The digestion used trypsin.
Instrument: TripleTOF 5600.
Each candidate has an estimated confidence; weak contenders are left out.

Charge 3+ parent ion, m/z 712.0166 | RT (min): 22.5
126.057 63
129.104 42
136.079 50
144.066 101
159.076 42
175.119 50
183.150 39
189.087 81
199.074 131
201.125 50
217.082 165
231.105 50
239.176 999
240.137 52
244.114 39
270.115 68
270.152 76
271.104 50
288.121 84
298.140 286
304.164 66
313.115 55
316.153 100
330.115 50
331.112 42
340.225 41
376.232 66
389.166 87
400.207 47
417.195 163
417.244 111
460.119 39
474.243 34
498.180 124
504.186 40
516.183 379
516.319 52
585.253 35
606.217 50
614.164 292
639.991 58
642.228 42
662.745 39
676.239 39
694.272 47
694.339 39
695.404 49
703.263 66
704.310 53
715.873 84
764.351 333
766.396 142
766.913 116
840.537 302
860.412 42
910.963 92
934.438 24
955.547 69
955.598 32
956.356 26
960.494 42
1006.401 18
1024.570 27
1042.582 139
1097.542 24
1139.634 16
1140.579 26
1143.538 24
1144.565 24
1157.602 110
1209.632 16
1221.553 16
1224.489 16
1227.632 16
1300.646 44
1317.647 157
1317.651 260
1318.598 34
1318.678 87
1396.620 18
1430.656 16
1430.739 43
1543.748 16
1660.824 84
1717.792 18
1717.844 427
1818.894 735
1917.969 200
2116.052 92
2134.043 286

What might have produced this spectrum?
{"DTVTGETLC[+57.0215]DSDKPVVLER": "99%"}

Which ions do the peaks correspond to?
159.076 TG internal; 175.119 y1; 189.087 a2; 199.074 b2-H2O; 201.125 TV internal; 217.082 b2; 288.121 TGE internal; 298.140 b3-H2O; 304.164 y2; 316.153 b3; 389.166 TGET internal; 417.195 b4; 417.244 y3; 516.319 y4; 585.253 b6-H2O; 639.991 y17^3; 695.404 y6-NH3; 704.310 b7; 715.873 y12^2; 766.396 y13^2; 840.537 y7; 955.547 y8; 1024.570 y9-H2O; 1042.582 y9; 1140.579 y10-NH3; 1157.602 y10; 1300.646 y11-NH3; 1317.647 y11; 1430.739 y12; 1660.824 y14; 1717.792 b16; 1717.844 y15; 1818.894 y16; 1917.969 y17; 2134.043 parent